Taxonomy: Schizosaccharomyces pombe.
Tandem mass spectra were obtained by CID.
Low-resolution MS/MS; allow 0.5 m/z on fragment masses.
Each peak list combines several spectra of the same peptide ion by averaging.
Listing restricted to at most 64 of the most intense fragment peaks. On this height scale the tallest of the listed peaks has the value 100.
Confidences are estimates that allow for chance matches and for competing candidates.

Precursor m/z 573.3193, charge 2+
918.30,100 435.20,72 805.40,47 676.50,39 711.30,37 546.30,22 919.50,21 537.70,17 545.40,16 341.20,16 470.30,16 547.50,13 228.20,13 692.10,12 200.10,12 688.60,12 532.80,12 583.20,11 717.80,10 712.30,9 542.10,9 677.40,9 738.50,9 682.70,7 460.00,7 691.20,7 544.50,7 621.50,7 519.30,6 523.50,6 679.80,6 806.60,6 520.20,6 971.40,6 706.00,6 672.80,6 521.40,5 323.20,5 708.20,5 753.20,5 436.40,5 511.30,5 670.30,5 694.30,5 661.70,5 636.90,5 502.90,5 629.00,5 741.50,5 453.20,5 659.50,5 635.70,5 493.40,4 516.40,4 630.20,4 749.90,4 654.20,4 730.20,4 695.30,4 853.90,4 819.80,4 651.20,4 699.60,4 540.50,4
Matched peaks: 200.10 is a2+, 228.20 is b2+, 323.20 is b3-H2O+, 341.20 is b3+, 435.20 is y3+, 436.40 is y3+ isotope, 453.20 is b4-NH3+, 470.30 is b4+, 546.30 is y4-NH3+, 583.20 is b5+, 676.50 is y5+, 677.40 is y5+ isotope, 694.30 is b6-NH3+, 711.30 is b6+, 712.30 is b6+ isotope, 805.40 is y6+, 806.60 is y6+ isotope, 918.30 is y7+, 971.40 is b8+
Match: NILELQPYR
ID confidence: 99%
Next best: none close
Theoretical neutral mass: 1144.6241 Da; Bonds covered: 6 of 8; Protein match: Histidinol-phosphate aminotransferase (his3, P36605); Residues: 11-19; Stretches of unproven order: N1-I2, P7-Y8